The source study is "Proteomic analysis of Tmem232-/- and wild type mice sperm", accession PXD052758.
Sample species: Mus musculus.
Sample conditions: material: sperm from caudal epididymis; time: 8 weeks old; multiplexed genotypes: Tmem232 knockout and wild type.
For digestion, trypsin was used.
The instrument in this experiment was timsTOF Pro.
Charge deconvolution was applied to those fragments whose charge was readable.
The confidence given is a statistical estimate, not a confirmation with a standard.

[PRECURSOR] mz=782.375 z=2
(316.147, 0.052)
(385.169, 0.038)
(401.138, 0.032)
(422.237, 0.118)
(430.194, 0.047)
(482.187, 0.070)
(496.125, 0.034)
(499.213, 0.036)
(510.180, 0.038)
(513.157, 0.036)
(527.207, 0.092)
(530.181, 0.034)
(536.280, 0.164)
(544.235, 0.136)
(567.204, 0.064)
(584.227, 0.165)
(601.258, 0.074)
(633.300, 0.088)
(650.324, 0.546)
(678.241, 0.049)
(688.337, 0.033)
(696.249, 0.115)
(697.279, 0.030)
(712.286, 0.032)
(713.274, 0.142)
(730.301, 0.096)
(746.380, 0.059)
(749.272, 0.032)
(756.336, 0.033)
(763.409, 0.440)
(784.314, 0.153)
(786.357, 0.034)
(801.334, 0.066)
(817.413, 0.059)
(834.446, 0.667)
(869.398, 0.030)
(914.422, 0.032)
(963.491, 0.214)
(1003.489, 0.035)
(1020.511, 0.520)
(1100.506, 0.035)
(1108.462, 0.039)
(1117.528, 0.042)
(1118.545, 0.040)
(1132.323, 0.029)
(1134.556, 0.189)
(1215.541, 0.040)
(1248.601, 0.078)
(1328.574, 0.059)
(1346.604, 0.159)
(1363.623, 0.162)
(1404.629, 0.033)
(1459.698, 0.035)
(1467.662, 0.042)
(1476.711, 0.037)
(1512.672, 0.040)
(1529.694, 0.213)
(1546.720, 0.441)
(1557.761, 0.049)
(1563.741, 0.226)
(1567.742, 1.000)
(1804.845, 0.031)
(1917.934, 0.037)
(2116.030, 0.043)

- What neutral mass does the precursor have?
  With 1.00728 as the proton mass, (m/z − 1.00728) × 2 = 1562.735 Da.

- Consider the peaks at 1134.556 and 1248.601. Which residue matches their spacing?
  Subtraction gives 114.045, which matches the residue mass of asparagine (N) (114.043).

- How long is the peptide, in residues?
  It has 14 residues.

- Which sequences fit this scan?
  SLDNNGEALNNFQK (99%)

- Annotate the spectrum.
  b3 = 316.147, int(DNNG) = 401.138, y3 = 422.237, b4 = 430.194, b5-NH3 = 527.207, y4 = 536.280, b5 = 544.235, b6-NH3 = 584.227, b6 = 601.258, y5-NH3 = 633.300, y5 = 650.324, b7-H2O = 712.286, b7-NH3 = 713.274, b7 = 730.301, y6-NH3 = 746.380, y6 = 763.409, b8-NH3 = 784.314, b8 = 801.334, y7-NH3 = 817.413, y7 = 834.446, b9 = 914.422, y8 = 963.491, y9-NH3 = 1003.489, y9 = 1020.511, y10-NH3 = 1117.528, y10 = 1134.556, y11 = 1248.601, y12-NH3 = 1346.604, y12 = 1363.623, y13-NH3 = 1459.698, y13 = 1476.711, p = 1563.741

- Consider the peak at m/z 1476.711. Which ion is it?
  The ion at m/z 1476.711 is y13, corresponding to the last 13 residues (LDNNGEALNNFQK), charge 1+.

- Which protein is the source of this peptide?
  Epididymal-specific lipocalin-5 (Lcn5, A2AJB7), residues 149 to 162.